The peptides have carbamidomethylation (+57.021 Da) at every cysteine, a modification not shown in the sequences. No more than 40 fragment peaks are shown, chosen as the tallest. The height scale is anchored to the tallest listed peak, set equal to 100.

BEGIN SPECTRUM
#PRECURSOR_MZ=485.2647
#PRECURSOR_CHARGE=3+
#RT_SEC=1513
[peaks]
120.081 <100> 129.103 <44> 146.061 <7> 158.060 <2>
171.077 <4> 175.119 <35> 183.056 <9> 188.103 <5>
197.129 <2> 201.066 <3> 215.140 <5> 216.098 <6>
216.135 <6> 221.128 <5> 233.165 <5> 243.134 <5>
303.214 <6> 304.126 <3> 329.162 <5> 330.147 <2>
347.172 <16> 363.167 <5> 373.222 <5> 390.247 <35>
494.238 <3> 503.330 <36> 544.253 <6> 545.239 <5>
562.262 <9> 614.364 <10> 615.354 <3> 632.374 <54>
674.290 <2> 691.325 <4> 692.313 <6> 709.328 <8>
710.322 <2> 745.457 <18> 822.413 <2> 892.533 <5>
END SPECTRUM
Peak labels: 175.119: y1, 303.214: y2, 390.247: y3, 503.330: y4, 632.374: y5, 745.457: y6, 892.533: y7, 347.172: b2, 562.262: b4, 709.328: b5, 822.413: b6, 373.222: y3-NH3, 614.364: y5-H2O, 329.162: b2-H2O, 330.147: b2-NH3, 544.253: b4-H2O, 545.239: b4-NH3, 691.325: b5-H2O, 188.103: int NT-CO, 215.140: int IE-CO, 216.098: int NT, 216.135: int SK, 243.134: int IE, 363.167: int NTF, 120.081: Imm-F
Peptide: KW[Dioxidation]NTFIELSKR - 0.90
Monoisotopic mass: 1452.7725 Da; Error: -0.2 ppm; Matched intensity: 80%; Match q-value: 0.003; Source protein: Scleritin (I1VRM5); Residues the ladder does not order: K1-W2, N3-T4

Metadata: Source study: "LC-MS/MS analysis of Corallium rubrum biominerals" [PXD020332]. Sample: Corallium rubrum. Hypochlorite-cleaned biominerals decalcified in 4% acetic acid; soluble and insoluble matrices separated, short SDS-PAGE single band, in-gel trypsin digestion; nanoLC C18 40 min gradient, Q Exactive HF, positive DDA top10 HCD. The sample: material: axial skeleton; extract: soluble organic matrix (acetic acid soluble); setting: aquarium-cultured colonies, 18 °C seawater. The proteins had been digested by trypsin. The peptides were measured on Q Exactive HF.